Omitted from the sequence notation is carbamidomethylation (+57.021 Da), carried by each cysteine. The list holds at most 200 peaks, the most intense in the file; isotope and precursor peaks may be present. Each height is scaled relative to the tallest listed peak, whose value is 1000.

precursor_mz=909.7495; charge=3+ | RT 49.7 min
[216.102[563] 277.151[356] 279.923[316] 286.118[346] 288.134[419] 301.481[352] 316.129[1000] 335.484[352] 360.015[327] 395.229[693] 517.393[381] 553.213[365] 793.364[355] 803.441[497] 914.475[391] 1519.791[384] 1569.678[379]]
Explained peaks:
  316.13 b2
  395.23 y3
  803.44 y7
  288.13 a2
  914.48 y8-17
  277.15 y2-17
  793.36 y14(2+)
Rank 1: WENPLMGWQSSADFM[Oxidation]QGTHLTFK - 50%; WENPLM[Oxidation]GWQSSADFMQGTHLTFK - 10%
These differ only in where the modification sits.
Precursor neutral mass: 2726.227 Da

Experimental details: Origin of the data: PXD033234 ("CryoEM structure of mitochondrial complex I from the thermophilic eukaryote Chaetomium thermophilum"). Material from Thermochaetoides thermophila was analysed. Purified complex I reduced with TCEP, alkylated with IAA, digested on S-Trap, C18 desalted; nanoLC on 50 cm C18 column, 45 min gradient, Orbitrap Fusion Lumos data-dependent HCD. Sample details: material: purified mitochondrial complex I. Proteins were subjected to digestion with trypsin. Spectra were acquired by HCD fragmentation; the instrument was Orbitrap Fusion Lumos.